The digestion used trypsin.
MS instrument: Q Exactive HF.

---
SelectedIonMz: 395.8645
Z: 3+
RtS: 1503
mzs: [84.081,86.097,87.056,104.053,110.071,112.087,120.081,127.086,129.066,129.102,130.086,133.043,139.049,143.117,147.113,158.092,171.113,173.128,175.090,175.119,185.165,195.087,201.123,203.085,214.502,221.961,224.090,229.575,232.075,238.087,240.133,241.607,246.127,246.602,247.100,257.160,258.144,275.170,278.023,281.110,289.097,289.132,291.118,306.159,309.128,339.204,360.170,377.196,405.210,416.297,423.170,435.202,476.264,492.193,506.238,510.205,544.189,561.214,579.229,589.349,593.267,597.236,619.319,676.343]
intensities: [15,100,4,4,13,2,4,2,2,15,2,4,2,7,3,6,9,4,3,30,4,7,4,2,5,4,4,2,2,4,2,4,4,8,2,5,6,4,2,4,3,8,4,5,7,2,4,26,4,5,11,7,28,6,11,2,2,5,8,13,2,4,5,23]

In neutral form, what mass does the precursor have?
That works out to 1184.572 Da: (m/z − 1.00728) × 3.

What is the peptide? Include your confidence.
HGNNSSLVAMR - 99%

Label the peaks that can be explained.
ion	m/z
y1	175.119
y2	306.159
y3	377.196
y4	476.264
y5	589.349
b2	195.087
b3	309.128
b4	423.170
b5	510.205
b6	597.236
b10++	506.238
y1-NH3	158.092
y2-NH3	289.132
y3-NH3	360.170
b3-H2O	291.118
b4-H2O++	203.085
b5-H2O	492.193
b5-H2O++	246.602
b6-H2O	579.229
internal VA-CO	143.117
internal VA	171.113
internal SL-CO	173.128
internal SL	201.123
L/I immonium	86.097
N immonium	87.056
M immonium	104.053
H immonium	110.071
R-NH3 immonium	112.087

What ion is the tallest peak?
m/z 86.097 represents L/I immonium, namely the immonium ion of leucine or isoleucine.

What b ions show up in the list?
b2, b3, b4, b5, b6 and b10.

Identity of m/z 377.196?
m/z 377.196 is due to y3, that is, the last 3 residues (AMR), charge 1+.